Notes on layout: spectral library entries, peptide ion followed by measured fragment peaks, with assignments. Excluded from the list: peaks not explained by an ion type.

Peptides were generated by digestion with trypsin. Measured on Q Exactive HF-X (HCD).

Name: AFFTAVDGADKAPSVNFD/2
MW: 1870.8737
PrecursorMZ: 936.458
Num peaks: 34
120.083 100 F immonium
191.120 33 a2
219.115 55 b2
281.117 47 y2
320.165 13 internal FTA
366.185 30 b3
378.135 18 y3-NH3
395.161 24 y3
398.209 25 internal PSVN
419.235 9 internal FTAV
449.224 35 b4-H2O
467.235 31 b4
510.279 15 a5
520.260 57 b5-H2O
538.272 43 b5
545.281 19 internal PSVNF
619.331 17 b6-H2O
637.341 24 b6
661.291 17 y6-NH3
678.318 98 y6
749.351 20 y7
752.372 10 b7
877.450 14 y8
992.482 19 y9
1120.539 36 y11
1123.559 10 b11
1176.587 16 b12-H2O
1218.546 9 y12-NH3
1235.568 55 y12
1334.641 30 y13
1378.680 10 b14
1405.676 16 y14
1477.755 17 b15
1506.730 11 y15
Assignment confidence: 99%

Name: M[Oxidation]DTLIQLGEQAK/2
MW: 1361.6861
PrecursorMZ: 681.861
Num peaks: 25
101.073 13 Q immonium
129.104 42 y1-H2O
130.088 23 y1-NH3
147.115 50 y1
199.074 16 b2-CH4SO
200.142 8 y2-H2O
201.126 8 y2-NH3
218.153 67 y2
263.074 81 b2
328.202 39 y3-H2O
329.185 45 y3-NH3
346.112 37 b3-H2O
346.213 100 y3
364.122 47 b3
449.211 8 a4
459.196 31 b4-H2O
475.258 9 y4
477.207 25 b4
532.279 56 y5
590.290 13 b5
645.372 43 y6
773.427 55 y7
886.512 70 y8
999.595 31 y9
1100.653 20 y10
Assignment confidence: 99%

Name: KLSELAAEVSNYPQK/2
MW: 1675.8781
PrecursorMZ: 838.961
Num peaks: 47
101.109 7 a1
129.104 91 y1-H2O
130.088 8 y1-NH3
136.078 13 Y immonium
147.115 22 y1
173.130 6 internal LS-CO
201.126 12 internal LS
215.142 10 internal EL-CO
217.085 4 internal SE
224.179 4 b2-H2O
226.122 22 internal PQ
242.189 17 b2
243.138 5 internal EL
258.147 5 y2-NH3
275.175 8 y2
312.158 5 internal LSE-H2O
329.223 6 b3
330.170 34 internal LSE
354.217 7 y3-H2O
355.202 6 y3-NH3
372.229 100 y3
401.208 6 internal SELA
440.253 6 b4-H2O
443.255 21 internal LSEL
458.266 12 b4
535.295 14 y4
543.358 10 a5
553.339 6 b5-H2O
571.355 18 b5
614.394 6 a6
642.389 23 b6
649.335 7 y5
713.428 15 b7
736.371 25 y6
829.948 17 precursor-H2O++
830.452 24 precursor-H2O++ isotope
835.442 19 y7
842.472 12 b8
941.546 15 b9
964.486 24 y8
1035.524 43 y9
1106.560 50 y10
1142.629 10 b11
1219.644 20 y11
1305.683 30 b12
1435.726 29 y13
1548.803 13 y14
Assignment confidence: 99%

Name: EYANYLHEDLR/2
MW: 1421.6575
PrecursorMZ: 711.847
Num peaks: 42
102.057 5 a1
110.073 11 H immonium
136.078 16 Y immonium
175.121 14 y1
186.090 9 internal AN
229.121 7 internal DL
250.121 3 internal NY-CO
265.122 36 a2
271.178 4 y2-NH3
275.106 7 b2-H2O
278.116 3 internal NY
288.207 100 y2
293.117 16 b2
335.174 4 y5++
346.144 7 b3-H2O
349.155 7 internal YAN
364.157 5 b3
382.141 7 internal HED
403.235 8 y3
460.189 8 b4-H2O
461.177 3 b4-NH3
473.249 4 y7++
478.195 5 b4
495.223 3 internal LHED
514.271 3 y4-H2O
530.271 8 y8++
532.280 15 y4
565.790 14 y9++
613.271 3 a5
623.255 9 b5-H2O
624.240 3 b5-NH3
641.264 5 b5
647.320 6 y10++
669.340 43 y5
702.839 20 precursor-H2O++
754.352 3 b6
782.426 32 y6
945.491 18 y7
1059.533 17 y8
1117.470 6 b9-H2O
1130.574 17 y9
1135.488 11 b9
Assignment confidence: 99%

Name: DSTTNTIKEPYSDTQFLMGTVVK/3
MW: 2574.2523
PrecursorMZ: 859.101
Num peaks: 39
101.072 11 Q immonium
120.083 52 F immonium
129.104 61 y1-H2O
130.088 18 y1-NH3
136.078 23 Y immonium
147.115 52 y1
175.074 13 a2
203.069 19 b2
246.185 25 y2
286.107 46 b3-H2O
304.118 14 b3
387.156 32 b4-H2O
463.190 9 internal PYSD
503.327 58 y5
602.245 13 b6-H2O
620.262 17 b6
634.366 76 y6
715.330 13 b7-H2O
733.347 11 b7
747.454 73 y7
768.361 9 b14-H2O++
777.361 10 b14++
793.404 14 y14++
894.523 100 y8
914.931 13 b16++
921.979 11 y16++
922.481 14 y16++ isotope
972.483 13 b9-H2O
973.468 10 b9-NH3
978.523 10 y17++
990.489 42 b9
1005.549 12 y9-NH3
1022.582 23 y9
1086.063 10 y19++
1123.640 13 y10
1238.653 17 y11
1250.608 15 b11
1325.691 21 y12
1585.805 16 y14
Assignment confidence: 99%